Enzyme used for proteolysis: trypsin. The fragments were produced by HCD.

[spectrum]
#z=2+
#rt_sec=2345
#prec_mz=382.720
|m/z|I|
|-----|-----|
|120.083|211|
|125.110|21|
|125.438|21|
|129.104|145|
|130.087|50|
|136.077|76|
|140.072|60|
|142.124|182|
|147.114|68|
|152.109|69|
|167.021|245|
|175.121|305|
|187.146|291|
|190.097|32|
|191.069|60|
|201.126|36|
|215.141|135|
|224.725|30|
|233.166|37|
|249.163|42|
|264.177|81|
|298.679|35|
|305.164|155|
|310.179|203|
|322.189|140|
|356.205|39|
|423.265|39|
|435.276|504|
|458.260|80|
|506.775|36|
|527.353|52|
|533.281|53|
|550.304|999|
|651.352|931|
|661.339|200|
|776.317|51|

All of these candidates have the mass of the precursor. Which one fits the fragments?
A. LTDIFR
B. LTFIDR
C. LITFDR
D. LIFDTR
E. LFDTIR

Chosen: A (LTDIFR). Count the b and y ions that match: 6 for A, 4 for B, 2 for C, 2 for D and 2 for E.

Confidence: 90%
Peak annotations: {"120.083": "Imm-F", "175.121": "y1+", "187.146": "a2+", "215.141": "b2+", "305.164": "y2-NH3+", "322.189": "y2+", "435.276": "y3+", "533.281": "y4-NH3+", "550.304": "y4+", "651.352": "y5+"}